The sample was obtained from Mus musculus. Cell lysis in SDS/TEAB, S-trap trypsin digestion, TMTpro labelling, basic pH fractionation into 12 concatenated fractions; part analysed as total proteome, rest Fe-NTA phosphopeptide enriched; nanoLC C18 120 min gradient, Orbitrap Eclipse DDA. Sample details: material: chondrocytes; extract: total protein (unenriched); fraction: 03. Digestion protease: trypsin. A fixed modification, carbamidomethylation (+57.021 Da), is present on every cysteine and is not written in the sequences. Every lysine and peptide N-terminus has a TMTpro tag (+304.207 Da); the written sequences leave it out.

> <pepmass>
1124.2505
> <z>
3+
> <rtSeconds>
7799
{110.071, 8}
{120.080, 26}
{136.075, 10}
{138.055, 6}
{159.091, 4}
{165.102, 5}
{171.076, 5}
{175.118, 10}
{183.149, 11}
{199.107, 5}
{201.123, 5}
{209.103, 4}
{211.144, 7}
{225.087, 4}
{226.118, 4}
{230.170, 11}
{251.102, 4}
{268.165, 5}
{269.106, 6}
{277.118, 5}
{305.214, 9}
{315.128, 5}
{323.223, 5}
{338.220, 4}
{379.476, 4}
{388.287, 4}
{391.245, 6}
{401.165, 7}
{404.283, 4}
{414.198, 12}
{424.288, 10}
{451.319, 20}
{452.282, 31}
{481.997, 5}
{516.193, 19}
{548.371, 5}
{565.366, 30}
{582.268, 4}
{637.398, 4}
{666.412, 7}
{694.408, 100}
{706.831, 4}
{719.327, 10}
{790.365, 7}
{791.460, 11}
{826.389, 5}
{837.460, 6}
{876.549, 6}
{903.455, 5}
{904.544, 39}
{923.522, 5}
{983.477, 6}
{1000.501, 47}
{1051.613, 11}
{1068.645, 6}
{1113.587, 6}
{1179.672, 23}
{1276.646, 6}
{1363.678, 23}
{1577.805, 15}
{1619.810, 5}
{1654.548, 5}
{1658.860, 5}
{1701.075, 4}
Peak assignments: 110.071: imm H | 120.080: imm F | 136.075: imm Y | 175.118: y1 | 183.149: internal PI-CO | 199.107: internal PT | 201.123: internal VT | 209.103: internal AH | 211.144: internal PI | 226.118: y3^2+ | 251.102: internal SY | 269.106: internal HM | 277.118: internal FE | 305.214: tag ion | 401.165: internal PTSD | 414.198: internal QPTS | 424.288: a1 | 452.282: b1 | 516.193: internal PTSDD | 565.366: b2 | 582.268: y4 | 666.412: a3 | 694.408: b3 | 719.327: y5 | 790.365: y6 | 791.460: b4 | 876.549: a5 | 903.455: y7 | 904.544: b5 | 983.477: y8-NH3 | 1000.501: y8 | 1051.613: b6 | 1113.587: y9 | 1179.672: b7 | 1276.646: y10 | 1363.678: y11 | 1577.805: y13 | 1658.860: y14-H2O
Candidate sequences:
1. FLEPIFQPTSDDVTISYLPLAHMFER [99%]
Mods: only the fixed ones; Theoretical neutral mass: 3369.7280 Da; Error: +0.5 ppm; Share of listed intensity explained: 79%; Bond coverage: 18 of 25; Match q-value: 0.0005; From protein: Long-chain-fatty-acid--CoA ligase 5 (Acsl5, Q8JZR0); Residues: 288-313; Organism: Mus musculus; Measured neutral mass: 3369.730 Da